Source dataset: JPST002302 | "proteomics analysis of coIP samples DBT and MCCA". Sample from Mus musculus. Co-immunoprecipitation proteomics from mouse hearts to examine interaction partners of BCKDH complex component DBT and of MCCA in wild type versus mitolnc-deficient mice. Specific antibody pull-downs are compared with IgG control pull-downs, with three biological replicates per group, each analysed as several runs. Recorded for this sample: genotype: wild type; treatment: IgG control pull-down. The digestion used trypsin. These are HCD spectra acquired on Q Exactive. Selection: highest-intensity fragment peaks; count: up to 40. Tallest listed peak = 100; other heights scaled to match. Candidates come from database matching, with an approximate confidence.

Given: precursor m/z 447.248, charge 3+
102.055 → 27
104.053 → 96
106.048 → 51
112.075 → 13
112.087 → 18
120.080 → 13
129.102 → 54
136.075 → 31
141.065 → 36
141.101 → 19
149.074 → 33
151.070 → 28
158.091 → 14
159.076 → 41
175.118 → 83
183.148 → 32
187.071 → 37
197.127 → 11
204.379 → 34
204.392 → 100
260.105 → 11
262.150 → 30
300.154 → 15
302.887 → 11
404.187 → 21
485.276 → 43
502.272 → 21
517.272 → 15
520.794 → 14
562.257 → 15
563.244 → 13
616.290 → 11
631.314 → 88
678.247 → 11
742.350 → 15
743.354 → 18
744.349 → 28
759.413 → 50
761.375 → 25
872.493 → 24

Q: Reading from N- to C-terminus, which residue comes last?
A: R (arginine).

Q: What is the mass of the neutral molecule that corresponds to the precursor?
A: The m/z less the proton mass (1.00728), all multiplied by 3, is 1338.722 Da.

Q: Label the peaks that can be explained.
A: y1+ = 175.118; y4+ = 502.272; y5+ = 631.314; y6+ = 759.413; y7+ = 872.493; y8++ = 485.276; y9++ = 520.794; b2+ = 187.071; b3+ = 300.154; y1-NH3+ = 158.091; a2+ = 159.076; imm. E = 102.055; imm. R-NH3 = 112.087

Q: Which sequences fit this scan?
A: GEIAPLKENVNR
Confidence: 0.99

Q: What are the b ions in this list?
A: b2 and b3.

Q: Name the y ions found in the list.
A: y1, y4, y5, y6, y7, y8 and y9.